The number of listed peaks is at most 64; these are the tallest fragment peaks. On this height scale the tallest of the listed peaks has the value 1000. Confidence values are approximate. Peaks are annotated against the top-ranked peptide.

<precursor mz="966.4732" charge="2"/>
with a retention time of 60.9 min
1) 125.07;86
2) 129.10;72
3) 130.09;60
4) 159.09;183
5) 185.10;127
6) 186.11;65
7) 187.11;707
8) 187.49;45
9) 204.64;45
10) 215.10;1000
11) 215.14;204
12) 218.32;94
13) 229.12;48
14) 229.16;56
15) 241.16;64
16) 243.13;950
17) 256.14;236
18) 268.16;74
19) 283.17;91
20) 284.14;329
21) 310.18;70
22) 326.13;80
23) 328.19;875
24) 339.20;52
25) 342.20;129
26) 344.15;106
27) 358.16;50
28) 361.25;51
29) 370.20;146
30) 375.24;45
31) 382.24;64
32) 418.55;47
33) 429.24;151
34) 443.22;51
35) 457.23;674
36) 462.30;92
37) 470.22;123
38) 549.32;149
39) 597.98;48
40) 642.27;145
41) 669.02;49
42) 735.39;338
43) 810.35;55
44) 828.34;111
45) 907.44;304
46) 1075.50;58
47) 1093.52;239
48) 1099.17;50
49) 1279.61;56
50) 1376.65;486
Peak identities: 361.25 y_3, 462.30 y_4, 549.32 y_5, 735.39 y_7, 907.44 y_9, 1093.52 y_10, 1279.61 y_11, 1376.65 y_12, 215.10 b_2, 328.19 b_3, 457.23 b_4, 129.10 y_1-18, 130.09 y_1-17, 1075.50 y_10-18, 310.18 b_3-18, 187.11 a_2, 429.24 a_4, 215.14 int TL, 229.12 int EV, 243.13 int LE, 256.14 int PW-28, 284.14 int PW, 342.20 int VLE, 642.27 int PWWGD, 159.09 immonium W
First choice: DVLEVPWWGDGESTLTK
How sure: 0.99
PTMs: none; Molecular formula: C88H130N20O29; Error: +0.3 ppm; Share of listed intensity explained: 81%; Bonds covered: 11 of 16; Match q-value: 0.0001; Peptide ends: one end was not made by the enzyme; Order not fixed by the main ion series: D1-V2, G9-D10, G11-E12, L15-K17

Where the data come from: Recorded for this sample: material: conidial surface peptides (trypsin shaving); medium: potato dextrose agar. Cleavage enzyme: trypsin. The mass spectrometer used for acquisition was Q Exactive HF.